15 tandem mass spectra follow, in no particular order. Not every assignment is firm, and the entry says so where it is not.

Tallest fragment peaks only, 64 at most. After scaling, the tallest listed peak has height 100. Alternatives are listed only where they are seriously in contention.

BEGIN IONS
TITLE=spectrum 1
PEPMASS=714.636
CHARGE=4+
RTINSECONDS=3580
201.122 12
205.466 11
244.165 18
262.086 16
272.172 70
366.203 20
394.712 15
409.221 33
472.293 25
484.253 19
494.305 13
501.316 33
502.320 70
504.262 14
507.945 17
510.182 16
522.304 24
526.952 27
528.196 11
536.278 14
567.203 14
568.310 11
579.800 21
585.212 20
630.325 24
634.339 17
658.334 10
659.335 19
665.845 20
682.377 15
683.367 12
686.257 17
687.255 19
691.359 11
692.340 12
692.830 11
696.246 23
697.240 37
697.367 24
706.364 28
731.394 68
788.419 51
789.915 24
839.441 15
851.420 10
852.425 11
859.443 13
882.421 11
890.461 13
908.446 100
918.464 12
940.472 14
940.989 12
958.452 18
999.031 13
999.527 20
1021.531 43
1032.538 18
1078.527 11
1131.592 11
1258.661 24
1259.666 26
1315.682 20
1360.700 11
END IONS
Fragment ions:
272.172 → y2
731.394 → y6
999.527 → b18++ iso1
366.203 → y6++
585.212 → b5-NH3
1315.682 → b11
634.339 → y5
839.441 → y15++
536.278 → b14+++
999.031 → b18++
859.443 → y7
940.989 → b17-NH3++
528.196 → b4-NH3
568.310 → y10-NH3++
658.334 → b11++
Candidate sequences:
1. TEE(cam)QGIPRPLHPPPPPPVQPPQHPR - outside chance, 15%
2. TE(cam)EQGIPRPLHPPPPPPVQPPQHPR - outside chance, 15%
3. TEEQGIPRPLH(cam)PPPPPPVQPPQHPR - outside chance, 5%

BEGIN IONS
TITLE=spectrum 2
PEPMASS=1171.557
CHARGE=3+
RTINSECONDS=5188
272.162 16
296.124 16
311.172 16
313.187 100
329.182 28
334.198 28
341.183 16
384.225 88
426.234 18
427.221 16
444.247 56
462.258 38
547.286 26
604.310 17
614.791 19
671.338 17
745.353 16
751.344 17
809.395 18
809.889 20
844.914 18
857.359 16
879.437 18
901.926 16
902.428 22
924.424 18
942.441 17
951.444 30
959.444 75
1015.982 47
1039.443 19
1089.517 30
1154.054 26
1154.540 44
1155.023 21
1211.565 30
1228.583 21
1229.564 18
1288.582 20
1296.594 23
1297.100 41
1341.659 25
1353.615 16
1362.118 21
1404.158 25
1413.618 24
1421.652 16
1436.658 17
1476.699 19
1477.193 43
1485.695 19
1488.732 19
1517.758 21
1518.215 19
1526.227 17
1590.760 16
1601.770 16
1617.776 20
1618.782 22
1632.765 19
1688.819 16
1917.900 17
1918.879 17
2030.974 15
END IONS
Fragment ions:
313.187 → b3
384.225 → b4
959.444 → b17++
444.247 → y4-H2O
1015.982 → b18++
1297.100 → b23++ iso1
462.258 → y4
1211.565 → b11-NH3
1089.517 → b19++
334.198 → y3
329.182 → int. TQV
1154.054 → b20++
547.286 → b5
1341.659 → b12
1296.594 → b23++
902.428 → b16++ iso1
1618.782 → b14 iso1
1228.583 → b11
1362.118 → b24++
1617.776 → b14
1488.732 → b13
614.791 → b11++
809.395 → b14++
879.437 → b8
844.914 → b15++
1917.900 → b17
751.344 → b7
1526.227 → b27++
671.338 → b12++
604.310 → b6
1353.615 → b24-NH3++
311.172 → int. TQV-H2O
1688.819 → b15
901.926 → b16++
2030.974 → b18
Candidate sequences:
1. AIQAYGM(ox)KPHDIFEANDLFENGNMTQVQTTL - secure, 99%
Explained intensity: 63%; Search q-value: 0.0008; Protein's organism: Homo sapiens

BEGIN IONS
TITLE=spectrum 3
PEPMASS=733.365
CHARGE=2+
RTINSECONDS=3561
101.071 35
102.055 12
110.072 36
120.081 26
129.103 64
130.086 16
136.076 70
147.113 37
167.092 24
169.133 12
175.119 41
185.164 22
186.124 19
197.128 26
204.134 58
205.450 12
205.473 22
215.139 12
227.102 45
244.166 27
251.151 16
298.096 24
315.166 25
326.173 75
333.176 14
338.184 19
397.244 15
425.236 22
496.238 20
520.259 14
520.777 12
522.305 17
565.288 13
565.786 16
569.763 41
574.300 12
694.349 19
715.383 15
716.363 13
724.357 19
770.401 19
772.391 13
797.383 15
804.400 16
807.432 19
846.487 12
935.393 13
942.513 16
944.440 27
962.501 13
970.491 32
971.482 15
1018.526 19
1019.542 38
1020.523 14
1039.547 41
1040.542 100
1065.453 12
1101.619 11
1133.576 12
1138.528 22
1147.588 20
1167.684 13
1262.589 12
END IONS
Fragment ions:
136.076 → imm Y
129.103 → y1-H2O
204.134 → y2
569.763 → y9++
147.113 → y1
110.072 → imm H
970.491 → b8
944.440 → y8
197.128 → b2-H2O
315.166 → y3-H2O
1138.528 → y9
496.238 → y4
724.357 → precursor-H2O++
694.349 → b6
807.432 → b7
186.124 → y2-H2O
522.305 → b4
130.086 → y1-NH3
333.176 → y3
772.391 → y6
1133.576 → b9
1262.589 → b10
102.055 → imm E
215.139 → b2
Candidate sequences:
1. LTIH(cam)GDLYYEGK - uncertain, 40%

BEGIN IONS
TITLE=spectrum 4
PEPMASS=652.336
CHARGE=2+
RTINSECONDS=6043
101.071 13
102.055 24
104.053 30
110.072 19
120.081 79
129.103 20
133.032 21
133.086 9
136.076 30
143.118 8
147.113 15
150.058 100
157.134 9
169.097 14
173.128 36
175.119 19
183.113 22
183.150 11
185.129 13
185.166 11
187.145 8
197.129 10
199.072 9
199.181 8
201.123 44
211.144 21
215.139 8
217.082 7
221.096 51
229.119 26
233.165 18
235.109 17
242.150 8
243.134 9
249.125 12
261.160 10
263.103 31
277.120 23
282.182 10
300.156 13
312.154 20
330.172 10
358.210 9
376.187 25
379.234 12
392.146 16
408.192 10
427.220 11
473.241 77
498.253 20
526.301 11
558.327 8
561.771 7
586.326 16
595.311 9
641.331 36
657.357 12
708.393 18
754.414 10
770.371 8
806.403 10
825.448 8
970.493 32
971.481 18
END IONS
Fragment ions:
150.058 → y1
120.081 → imm F
473.241 → int. PLFD
221.096 → y2
201.123 → b2
641.331 → int. PAPLFD
173.128 → a2
970.493 → b9
104.053 → imm M
376.187 → int. LFD
102.055 → imm E
183.113 → b2-H2O
498.253 → b5
312.154 → b3-H2O
708.393 → b7
586.326 → int. PLFDL
300.156 → int. DLA
379.234 → int. PAPL
657.357 → int. PLFDLA
427.220 → b4
526.301 → int. PAPLF
806.403 → y7
282.182 → int. APL
330.172 → b3
358.210 → int. PLF
595.311 → b6
Candidate sequences:
1. LSEPAPLFDLAM - secure, 99%
Explained intensity: 59%; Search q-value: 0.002; Protein's organism: Homo sapiens

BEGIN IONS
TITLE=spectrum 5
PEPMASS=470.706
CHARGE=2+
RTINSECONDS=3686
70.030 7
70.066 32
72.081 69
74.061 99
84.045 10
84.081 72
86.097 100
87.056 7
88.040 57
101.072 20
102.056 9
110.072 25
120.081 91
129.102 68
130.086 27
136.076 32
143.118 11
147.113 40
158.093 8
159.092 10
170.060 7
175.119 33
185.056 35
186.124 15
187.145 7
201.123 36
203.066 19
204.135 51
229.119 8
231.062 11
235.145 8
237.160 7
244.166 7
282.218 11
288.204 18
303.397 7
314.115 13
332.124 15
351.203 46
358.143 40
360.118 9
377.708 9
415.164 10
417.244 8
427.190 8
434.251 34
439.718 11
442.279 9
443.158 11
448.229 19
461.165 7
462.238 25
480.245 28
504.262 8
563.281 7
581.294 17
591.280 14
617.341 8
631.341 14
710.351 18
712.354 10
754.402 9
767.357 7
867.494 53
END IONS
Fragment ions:
120.081 → imm F
84.081 → imm K-NH3
129.102 → y1-H2O
88.040 → a1
204.135 → y2
351.203 → y3
147.113 → y1
480.245 → y4
130.086 → y1-NH3
462.238 → y4-H2O
203.066 → a2
710.351 → y6
186.124 → y2-H2O
231.062 → b2
443.158 → b4-H2O
84.045 → imm E-H2O
360.118 → b3-H2O
102.056 → imm E
461.165 → b4
563.281 → y5
Candidate sequences:
1. DDFT(-h2o)EFGK - outside chance, 35%
2. D(-h2o)DFTEFGK - outside chance, 15%
3. DD(-h2o)FTEFGK - outside chance, 15%

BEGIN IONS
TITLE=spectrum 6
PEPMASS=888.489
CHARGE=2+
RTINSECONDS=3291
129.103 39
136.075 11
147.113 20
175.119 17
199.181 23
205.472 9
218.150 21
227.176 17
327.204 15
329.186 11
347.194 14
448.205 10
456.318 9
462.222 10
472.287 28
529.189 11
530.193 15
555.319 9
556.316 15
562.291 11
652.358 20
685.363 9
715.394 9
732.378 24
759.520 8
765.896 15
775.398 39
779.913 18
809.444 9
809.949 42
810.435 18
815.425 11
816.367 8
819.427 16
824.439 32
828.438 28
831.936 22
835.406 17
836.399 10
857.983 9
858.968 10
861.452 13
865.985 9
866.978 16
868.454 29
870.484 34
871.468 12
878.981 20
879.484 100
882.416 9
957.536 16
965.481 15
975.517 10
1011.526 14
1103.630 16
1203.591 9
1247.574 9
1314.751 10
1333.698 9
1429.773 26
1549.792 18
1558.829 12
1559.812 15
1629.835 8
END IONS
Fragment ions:
879.484 → precursor-H2O++
775.398 → y13++
129.103 → y1-H2O
1429.773 → b12
199.181 → a2
831.936 → y14++
218.150 → y2
147.113 → y1
1549.792 → y13
779.913 → b13++
227.176 → b2
957.536 → b8
819.427 → y7
1103.630 → y9
347.194 → y3
1558.829 → b13
329.186 → y3-H2O
815.425 → b14++
1314.751 → b11
975.517 → y8
462.222 → y4
715.394 → b12++
1333.698 → y11
1629.835 → b14
Candidate sequences:
1. LLSETEKRPFIDEAK - probable, 90%
Explained intensity: 44%

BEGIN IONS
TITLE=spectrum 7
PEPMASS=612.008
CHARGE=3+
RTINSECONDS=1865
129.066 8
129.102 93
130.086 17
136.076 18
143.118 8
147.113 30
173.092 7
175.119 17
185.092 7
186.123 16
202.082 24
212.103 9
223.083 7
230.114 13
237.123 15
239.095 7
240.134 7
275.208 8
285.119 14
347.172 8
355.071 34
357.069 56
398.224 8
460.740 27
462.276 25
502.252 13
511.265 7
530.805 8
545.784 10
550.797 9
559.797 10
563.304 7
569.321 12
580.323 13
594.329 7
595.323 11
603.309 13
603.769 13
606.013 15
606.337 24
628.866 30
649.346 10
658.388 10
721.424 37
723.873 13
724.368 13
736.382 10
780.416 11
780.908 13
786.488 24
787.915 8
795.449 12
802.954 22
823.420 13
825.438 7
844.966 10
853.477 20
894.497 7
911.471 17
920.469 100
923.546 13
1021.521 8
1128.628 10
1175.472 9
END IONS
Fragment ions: no ion series assigned
Candidate sequences: no confident match

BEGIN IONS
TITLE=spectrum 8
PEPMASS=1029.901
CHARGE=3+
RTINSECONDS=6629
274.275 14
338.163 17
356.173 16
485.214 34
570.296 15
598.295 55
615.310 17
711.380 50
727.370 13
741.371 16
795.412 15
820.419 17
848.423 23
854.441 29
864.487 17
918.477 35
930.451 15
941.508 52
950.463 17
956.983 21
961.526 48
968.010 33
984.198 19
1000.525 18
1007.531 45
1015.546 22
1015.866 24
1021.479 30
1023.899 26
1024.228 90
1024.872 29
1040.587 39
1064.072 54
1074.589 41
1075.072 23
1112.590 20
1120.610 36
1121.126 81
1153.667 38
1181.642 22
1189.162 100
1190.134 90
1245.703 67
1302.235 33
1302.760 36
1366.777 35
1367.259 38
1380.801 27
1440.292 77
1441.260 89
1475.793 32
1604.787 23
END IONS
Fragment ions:
1189.162 → y22++
1024.228 → precursor-NH3+++
1440.292 → y26++
1245.703 → y23++
598.295 → b5
1064.072 → y20++
941.508 → y9
711.380 → b6
961.526 → b8
1007.531 → y19++
1074.589 → b9
1040.587 → y10
1153.667 → y11
1120.610 → y21++
918.477 → b16++
1366.777 → y25++
485.214 → b4
968.010 → b17++
1302.235 → y24++
1475.793 → y27++
854.441 → b15++
1380.801 → y13
1023.899 → precursor-H2O+++
1015.546 → b18-H2O++
338.163 → b3-H2O
356.173 → b3
Candidate sequences:
1. HAFEIIHLLTGENPLQVLVNAIINSGPR + a sodium ion in place of a proton (+21.982 Da) (site open) - probable, 90%
Protein's organism: Homo sapiens

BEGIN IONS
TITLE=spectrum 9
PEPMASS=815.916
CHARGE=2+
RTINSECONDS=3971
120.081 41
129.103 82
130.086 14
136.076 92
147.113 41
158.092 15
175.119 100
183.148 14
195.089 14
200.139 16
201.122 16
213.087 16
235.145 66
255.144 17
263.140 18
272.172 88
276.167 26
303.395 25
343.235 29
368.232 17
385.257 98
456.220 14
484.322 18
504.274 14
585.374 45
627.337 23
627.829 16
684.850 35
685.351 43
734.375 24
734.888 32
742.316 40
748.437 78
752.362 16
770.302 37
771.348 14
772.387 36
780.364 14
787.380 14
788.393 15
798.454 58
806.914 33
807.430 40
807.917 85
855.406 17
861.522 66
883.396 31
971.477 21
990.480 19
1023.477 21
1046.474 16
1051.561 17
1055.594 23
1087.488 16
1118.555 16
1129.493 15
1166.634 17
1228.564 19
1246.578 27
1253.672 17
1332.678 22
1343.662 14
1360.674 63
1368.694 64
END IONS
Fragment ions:
175.119 → y1
385.257 → y3
136.076 → imm Y
748.437 → y6
235.145 → a2
861.522 → y7
1368.694 → y12
585.374 → y5
685.351 → y12++ iso1
684.850 → y12++
806.914 → precursor-H2O++
883.396 → b8
1246.578 → b11
627.337 → y11++
1055.594 → y9
1228.564 → b11-H2O
484.322 → y4
263.140 → b2
855.406 → a8
1166.634 → y10
368.232 → y3-NH3
1253.672 → y11
201.122 → int. TV
158.092 → y1-NH3
1129.493 → b10-H2O
195.089 → int. GH
Candidate sequences:
1. YVDSE(-h2o)GHLYTVPIR - probable, 85%
2. YVDS(-h2o)EGHLYTVPIR - outside chance, 5%
Explained intensity: 48%; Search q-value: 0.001; Protein's organism: Homo sapiens

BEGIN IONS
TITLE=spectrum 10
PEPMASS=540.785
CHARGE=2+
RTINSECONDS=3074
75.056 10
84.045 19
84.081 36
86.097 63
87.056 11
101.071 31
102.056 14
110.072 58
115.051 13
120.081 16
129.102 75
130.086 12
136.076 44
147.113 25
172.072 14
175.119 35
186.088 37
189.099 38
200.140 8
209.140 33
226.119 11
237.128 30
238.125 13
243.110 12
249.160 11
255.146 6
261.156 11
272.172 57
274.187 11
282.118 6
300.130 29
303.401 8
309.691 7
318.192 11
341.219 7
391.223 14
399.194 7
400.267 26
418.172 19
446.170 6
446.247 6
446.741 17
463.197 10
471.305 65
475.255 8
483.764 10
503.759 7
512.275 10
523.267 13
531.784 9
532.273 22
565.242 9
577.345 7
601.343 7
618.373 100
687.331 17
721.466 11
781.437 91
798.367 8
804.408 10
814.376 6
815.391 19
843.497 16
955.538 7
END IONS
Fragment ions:
618.373 → y5
781.437 → y6
471.305 → y4
272.172 → y2
136.076 → imm Y
186.088 → int. GQ
84.081 → imm K-NH3
175.119 → y1
101.071 → imm Q
300.130 → b4
400.267 → y3
532.273 → precursor-NH3++
84.045 → imm Q-NH3
446.741 → y7-NH3++
120.081 → imm F
391.223 → y6++
172.072 → b3
115.051 → b2
243.110 → int. GGQ
87.056 → a2
463.197 → b5
483.764 → y8++
512.275 → y9++
531.784 → precursor-H2O++
475.255 → y8-NH3++
200.140 → int. AK
503.759 → y9-NH3++
309.691 → y5++
601.343 → y5-NH3
255.146 → y2-NH3
282.118 → b4-H2O
446.170 → b5-NH3
Candidate sequences:
1. GGGQYFAKPR - secure, 99%
Explained intensity: 57%; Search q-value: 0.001

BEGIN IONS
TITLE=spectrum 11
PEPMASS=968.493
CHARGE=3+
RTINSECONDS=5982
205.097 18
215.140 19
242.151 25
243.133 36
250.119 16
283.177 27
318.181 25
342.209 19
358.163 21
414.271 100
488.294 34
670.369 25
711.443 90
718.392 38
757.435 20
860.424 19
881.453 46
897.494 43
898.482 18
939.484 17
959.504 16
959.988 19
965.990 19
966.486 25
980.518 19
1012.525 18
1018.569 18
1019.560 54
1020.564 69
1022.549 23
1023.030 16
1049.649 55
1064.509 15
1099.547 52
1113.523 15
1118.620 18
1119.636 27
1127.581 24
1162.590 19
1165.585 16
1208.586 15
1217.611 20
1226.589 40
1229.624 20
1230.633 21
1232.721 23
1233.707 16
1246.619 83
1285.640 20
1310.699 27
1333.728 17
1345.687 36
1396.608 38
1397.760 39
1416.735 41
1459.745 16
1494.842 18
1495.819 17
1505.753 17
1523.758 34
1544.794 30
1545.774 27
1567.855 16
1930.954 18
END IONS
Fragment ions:
1246.619 → y11
1099.547 → y10
897.494 → y8
1416.735 → y13
1345.687 → y12
1544.794 → y14
670.369 → y5
318.181 → b3
966.486 → y18++ iso1
1127.581 → y21-H2O++
1229.624 → y23++
860.424 → b8
965.990 → y18++
1930.954 → y18
205.097 → b2
1012.525 → y9
Candidate sequences:
1. GFLQEGDLISAEVQAVFSDGAVSLH(cam)TR - favoured, 70%

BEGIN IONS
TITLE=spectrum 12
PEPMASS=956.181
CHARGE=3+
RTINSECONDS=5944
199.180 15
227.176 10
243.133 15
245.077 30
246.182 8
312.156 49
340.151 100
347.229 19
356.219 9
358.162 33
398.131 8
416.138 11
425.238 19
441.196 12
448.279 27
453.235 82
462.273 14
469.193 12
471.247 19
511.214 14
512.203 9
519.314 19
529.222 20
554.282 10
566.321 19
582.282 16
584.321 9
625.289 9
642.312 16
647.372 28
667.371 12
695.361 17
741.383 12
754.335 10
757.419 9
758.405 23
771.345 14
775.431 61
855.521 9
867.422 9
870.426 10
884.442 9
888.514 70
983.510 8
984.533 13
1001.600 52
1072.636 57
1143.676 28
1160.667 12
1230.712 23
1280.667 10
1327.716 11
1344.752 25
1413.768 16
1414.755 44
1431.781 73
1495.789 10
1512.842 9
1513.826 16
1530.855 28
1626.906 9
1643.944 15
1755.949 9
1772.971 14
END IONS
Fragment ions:
340.151 → b3-H2O
453.235 → b4-H2O
1431.781 → y14
888.514 → y8
775.431 → y7
1072.636 → y10
1001.600 → y9
1414.755 → y14-NH3
358.162 → b3
245.077 → b2
1530.855 → y15
1143.676 → y11
647.372 → y6
448.279 → y4
1344.752 → y13
758.405 → y7-NH3
1230.712 → y12
347.229 → y3
471.247 → b4
519.314 → y5
566.321 → b5-H2O
695.361 → b6-H2O
1513.826 → y15-NH3
1413.768 → y14-H2O
243.133 → int. EL
1643.944 → y16
199.180 → int. LI-CO
1772.971 → y17
1327.716 → y13-NH3
227.176 → int. LI
1512.842 → y15-H2O
757.419 → y7-H2O
1755.949 → y17-NH3
884.442 → b8
356.219 → int. ELI
1626.906 → y16-NH3
246.182 → y2
398.131 → int. EGND(-h2o)
Candidate sequences:
1. DELILEGND(-h2o)IELVSNSAALIQQATTVK - favoured, 70%
2. DELILEGNDIE(-h2o)LVSNSAALIQQATTVK - outside chance, 10%
3. DELILE(-h2o)GNDIELVSNSAALIQQATTVK - outside chance, 10%
Protein's organism: Homo sapiens

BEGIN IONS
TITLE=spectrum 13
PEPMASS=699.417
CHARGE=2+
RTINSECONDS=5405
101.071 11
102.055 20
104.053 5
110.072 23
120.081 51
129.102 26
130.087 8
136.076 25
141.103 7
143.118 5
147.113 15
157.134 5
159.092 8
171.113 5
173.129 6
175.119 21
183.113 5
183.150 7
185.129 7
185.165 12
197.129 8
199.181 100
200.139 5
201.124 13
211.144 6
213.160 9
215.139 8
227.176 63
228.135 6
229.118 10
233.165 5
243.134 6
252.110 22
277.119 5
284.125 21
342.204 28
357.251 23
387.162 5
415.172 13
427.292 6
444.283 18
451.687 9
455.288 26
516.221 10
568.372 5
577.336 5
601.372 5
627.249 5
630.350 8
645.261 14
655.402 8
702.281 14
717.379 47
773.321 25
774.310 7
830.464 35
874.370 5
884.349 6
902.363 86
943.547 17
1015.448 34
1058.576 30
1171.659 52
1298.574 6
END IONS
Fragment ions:
199.181 → a2
227.176 → b2
1171.659 → y10
717.379 → y6
830.464 → y7
1058.576 → y9
342.204 → int. ILD
129.102 → y1-H2O
455.288 → b4
357.251 → y3
444.283 → y4
943.547 → y8
147.113 → y1
201.124 → int. IS
229.118 → int. LD
130.087 → y1-NH3
630.350 → y5
183.150 → int. PI-CO
173.129 → int. IS-CO
211.144 → int. PI
427.292 → a4
568.372 → b5
183.113 → int. IS-H2O
Candidate sequences:
1. IILDLISE(cam)SPIK - probable, 90%
Explained intensity: 50%; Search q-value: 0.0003; Protein's organism: Homo sapiens

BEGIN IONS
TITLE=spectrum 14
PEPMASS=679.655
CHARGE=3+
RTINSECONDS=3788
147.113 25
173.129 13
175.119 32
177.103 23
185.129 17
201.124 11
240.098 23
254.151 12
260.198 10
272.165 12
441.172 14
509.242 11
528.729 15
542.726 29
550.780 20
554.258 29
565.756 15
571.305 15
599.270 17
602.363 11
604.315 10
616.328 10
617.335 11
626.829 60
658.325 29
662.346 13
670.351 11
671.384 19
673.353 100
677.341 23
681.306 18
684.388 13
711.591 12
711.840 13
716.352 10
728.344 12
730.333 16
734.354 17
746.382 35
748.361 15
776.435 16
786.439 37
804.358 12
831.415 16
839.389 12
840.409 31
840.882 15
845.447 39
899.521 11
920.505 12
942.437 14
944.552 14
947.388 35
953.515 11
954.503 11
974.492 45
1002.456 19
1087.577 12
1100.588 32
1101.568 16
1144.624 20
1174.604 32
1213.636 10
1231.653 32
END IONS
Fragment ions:
947.388 → b8
658.325 → precursor-CH4SO+++
542.726 → b9++
147.113 → y1
599.270 → b10++
730.333 → b12++
776.435 → y7-CH4SO
201.124 → y2-NH3
953.515 → y8
Candidate sequences:
1. DRSDC(pam)LGEHLYVM(ox)VNAK - outside chance, 35%

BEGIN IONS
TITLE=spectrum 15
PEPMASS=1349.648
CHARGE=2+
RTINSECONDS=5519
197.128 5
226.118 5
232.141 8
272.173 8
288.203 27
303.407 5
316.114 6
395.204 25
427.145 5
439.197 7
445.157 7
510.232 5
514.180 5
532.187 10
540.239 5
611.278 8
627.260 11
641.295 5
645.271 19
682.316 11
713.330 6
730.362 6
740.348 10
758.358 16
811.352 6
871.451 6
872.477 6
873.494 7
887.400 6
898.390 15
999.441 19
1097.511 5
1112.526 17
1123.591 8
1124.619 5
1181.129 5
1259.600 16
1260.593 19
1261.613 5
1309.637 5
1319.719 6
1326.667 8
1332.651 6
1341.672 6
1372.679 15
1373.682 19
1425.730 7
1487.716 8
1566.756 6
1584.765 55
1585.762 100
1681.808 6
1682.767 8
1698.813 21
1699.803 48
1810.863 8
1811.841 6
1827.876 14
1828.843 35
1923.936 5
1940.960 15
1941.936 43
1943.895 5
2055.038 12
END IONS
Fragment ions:
1585.762 → y14 iso1
1584.765 → y14
395.204 → y3
1698.813 → y15
1260.593 → y11 iso1
999.441 → y9
645.271 → b5
1373.682 → y12 iso1
1112.526 → y10
1259.600 → y11
758.358 → b6
1372.679 → y12
898.390 → y8
1940.960 → y17
627.260 → b5-H2O
682.316 → y6
740.348 → b6-H2O
532.187 → int. SE(cam)EE
232.141 → y2
611.278 → y5
1487.716 → y13
445.157 → int. E(cam)EE
1566.756 → y14-H2O
730.362 → a6
1681.808 → b14-H2O
811.352 → y7
871.451 → b7
1097.511 → b9-NH3
427.145 → int. E(cam)EE-H2O
510.232 → y4
Candidate sequences:
1. LSE(cam)EEILENPDLFLTSEATDYGR - outside chance, 20%
2. LSEE(cam)EILENPDLFLTSEATDYGR - outside chance, 20%
3. LSEEE(cam)ILENPDLFLTSEATDYGR - outside chance, 20%
4. (cam)-LSEEEILENPDLFLTSEATDYGR - outside chance, 10%

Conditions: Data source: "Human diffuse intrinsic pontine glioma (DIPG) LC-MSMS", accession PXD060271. Material from Homo sapiens was analysed. The sample: material: cells; extract: anti-Flag immunoprecipitation. Digestion was done with trypsin. Mass spectrometer: Q Exactive HF. Fragmentation method: HCD.